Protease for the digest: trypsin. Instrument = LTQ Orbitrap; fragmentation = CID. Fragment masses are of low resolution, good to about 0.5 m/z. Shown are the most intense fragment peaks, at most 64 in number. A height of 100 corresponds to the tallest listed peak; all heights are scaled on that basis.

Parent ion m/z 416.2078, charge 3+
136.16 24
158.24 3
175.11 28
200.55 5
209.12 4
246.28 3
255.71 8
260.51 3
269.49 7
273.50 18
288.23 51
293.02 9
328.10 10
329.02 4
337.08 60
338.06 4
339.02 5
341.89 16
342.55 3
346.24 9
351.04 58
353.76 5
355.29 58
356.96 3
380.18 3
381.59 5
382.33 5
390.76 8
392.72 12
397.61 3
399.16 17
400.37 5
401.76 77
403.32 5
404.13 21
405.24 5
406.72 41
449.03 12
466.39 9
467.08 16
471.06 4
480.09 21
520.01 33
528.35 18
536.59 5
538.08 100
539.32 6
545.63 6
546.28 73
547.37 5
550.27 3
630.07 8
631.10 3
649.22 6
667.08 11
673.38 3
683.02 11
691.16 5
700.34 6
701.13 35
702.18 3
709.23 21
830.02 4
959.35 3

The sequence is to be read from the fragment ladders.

Converting the precursor at m/z 416.2078 (3+) to neutral mass gives 1245.602 Da.

Reading from the C-terminal end, the y series starts at water plus a proton (19.018):
y1 175.11: +156.09 = R
y2 288.23: +113.12 = L/I
y4 546.28: +258.05 = perhaps E + E
y5 709.23: +162.95 = Y
MH+ - last y ion: 537.38 = an unresolved gap

b series, read from the N-terminus, starting from a proton (1.007):
b? 467.08: +466.07 = an unresolved gap
b? 538.08: +71.00 = A
b? 701.13: +163.05 = Y
b? 959.35: +258.22 = perhaps E + E
From the final b ion to the whole peptide (MH+ minus water): 269.25 = tentatively L/I + R, order unknown

From these steps alone: [466.07]AY[258.22]LR. Any L could be I.

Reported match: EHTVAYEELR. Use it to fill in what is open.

The gap of 466.07 is EHTV, calculated 466.218.
The gap of 258.22 is EE, calculated 258.085.
Calculated mass 1245.599 Da; observed 1245.602 Da.

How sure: very high
Fragment assignments:
y1 +R: 175.11
y2 +L: 288.23
y3²⁺ +E: 209.12
y4 +E: 546.28
y4²⁺: 273.50
y5 +Y: 709.23
y5²⁺: 355.29
y6²⁺ +A: 390.76
b4: 467.08
b5 +A: 538.08
b5²⁺: 269.49
b6 +Y: 701.13
b6²⁺: 351.04
b8 +EE: 959.35
b8²⁺: 480.09
b9²⁺ +L: 536.59
y3-H2O: 399.16
y5-H2O²⁺: 346.24
b4-H2O: 449.03
b7-H2O²⁺: 406.72
imm. Y: 136.16
y4 iso1: 547.37
b6 iso1: 702.18